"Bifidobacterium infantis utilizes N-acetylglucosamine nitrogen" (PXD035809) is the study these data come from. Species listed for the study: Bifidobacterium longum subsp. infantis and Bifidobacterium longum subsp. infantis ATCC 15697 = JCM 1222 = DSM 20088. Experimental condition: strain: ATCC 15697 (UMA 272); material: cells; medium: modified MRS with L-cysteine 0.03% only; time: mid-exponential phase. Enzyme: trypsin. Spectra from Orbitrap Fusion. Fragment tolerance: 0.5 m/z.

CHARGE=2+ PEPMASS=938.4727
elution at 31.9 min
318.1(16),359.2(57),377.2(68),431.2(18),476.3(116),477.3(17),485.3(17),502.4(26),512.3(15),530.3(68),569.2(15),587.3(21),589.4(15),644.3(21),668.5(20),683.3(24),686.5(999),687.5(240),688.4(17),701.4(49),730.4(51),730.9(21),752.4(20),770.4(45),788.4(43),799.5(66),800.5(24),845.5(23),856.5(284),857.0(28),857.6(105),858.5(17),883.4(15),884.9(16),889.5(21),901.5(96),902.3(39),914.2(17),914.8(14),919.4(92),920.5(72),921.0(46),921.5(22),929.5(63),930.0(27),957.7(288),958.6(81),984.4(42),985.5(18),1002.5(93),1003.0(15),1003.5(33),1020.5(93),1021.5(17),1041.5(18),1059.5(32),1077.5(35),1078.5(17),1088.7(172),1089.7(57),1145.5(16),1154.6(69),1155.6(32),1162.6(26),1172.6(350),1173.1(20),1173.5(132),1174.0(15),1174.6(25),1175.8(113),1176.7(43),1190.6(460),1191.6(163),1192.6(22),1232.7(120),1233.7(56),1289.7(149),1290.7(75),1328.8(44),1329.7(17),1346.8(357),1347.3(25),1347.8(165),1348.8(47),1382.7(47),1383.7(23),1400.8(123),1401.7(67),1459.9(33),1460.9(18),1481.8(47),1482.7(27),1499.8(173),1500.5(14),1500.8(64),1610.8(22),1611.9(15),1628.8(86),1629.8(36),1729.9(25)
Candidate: VSDDLGGGSMTGLPIVETK 99%
Modified residues: none
Calculated mass: 1874.9295 Da
Precursor error: +0.7 ppm
Bonds covered: 16 of 18
Species: Bifidobacterium longum
Precursor neutral mass: 1874.931 Da
Annotated peaks:
mz,ion
359.2,y3-H2O
377.2,y3
476.3,y4
477.3,y4 13C
502.4,a5
530.3,b5
587.3,b6
589.4,y5
644.3,b7
668.5,y6-H2O
683.3,b8-H2O
686.5,y6
687.5,y6 13C
701.4,b8
730.4,y15²⁺
770.4,b9-H2O
788.4,b9
799.5,y7
800.5,y7 13C
845.5,y17²⁺
856.5,y8
901.5,b10-H2O
902.3,b10-H2O 13C
919.4,b10
929.5,parent-H2O²⁺
957.7,y9
958.6,y9 13C
1002.5,b11-H2O
1020.5,b11
1021.5,b11 13C
1059.5,b12-H2O
1077.5,b12
1078.5,b12 13C
1088.7,y10
1089.7,y10 13C
1162.6,a13
1172.6,b13-H2O
1175.8,y11
1176.7,y11 13C
1190.6,b13
1191.6,b13 13C
1232.7,y12
1233.7,y12 13C
1289.7,y13
1290.7,y13 13C
1328.8,y14-H2O
1346.8,y14
1382.7,b15-H2O
1383.7,b15-H2O 13C
1400.8,b15
1401.7,b15 13C
1459.9,y15
1460.9,y15 13C
1481.8,b16-H2O
1482.7,b16-H2O 13C
1499.8,b16
1610.8,b17-H2O
1611.9,b17-H2O 13C
1628.8,b17
1629.8,b17 13C
1729.9,b18